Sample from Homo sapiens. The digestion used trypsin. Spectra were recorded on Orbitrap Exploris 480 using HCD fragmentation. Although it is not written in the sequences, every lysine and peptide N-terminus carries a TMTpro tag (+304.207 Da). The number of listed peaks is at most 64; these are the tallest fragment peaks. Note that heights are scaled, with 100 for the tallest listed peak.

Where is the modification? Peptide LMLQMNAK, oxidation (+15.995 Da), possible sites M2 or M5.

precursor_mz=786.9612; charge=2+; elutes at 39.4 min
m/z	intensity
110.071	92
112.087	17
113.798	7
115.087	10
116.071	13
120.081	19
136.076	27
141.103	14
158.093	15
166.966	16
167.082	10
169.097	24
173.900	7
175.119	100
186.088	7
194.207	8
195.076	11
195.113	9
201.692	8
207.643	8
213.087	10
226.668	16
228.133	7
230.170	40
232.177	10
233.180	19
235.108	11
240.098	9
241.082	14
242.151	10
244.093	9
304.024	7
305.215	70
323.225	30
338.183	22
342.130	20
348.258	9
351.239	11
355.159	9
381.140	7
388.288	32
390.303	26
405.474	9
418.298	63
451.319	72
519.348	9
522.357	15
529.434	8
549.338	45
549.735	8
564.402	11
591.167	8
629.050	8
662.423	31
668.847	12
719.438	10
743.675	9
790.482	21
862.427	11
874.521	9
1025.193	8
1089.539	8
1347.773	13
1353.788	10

For b2 at 549.338, b3 at 662.423 and b4 at 790.482, M5 gives a match and placement on M2 gives none. The modified site is M5, giving LMLQM[Oxidation]NAK.

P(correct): 99%
Peak identities: 305.22 cleaved tag, 390.30 a1, 418.30 b1, 451.32 y1, 522.36 y2, 549.34 b2, 662.42 b3, 719.44 y4-64, 790.48 b4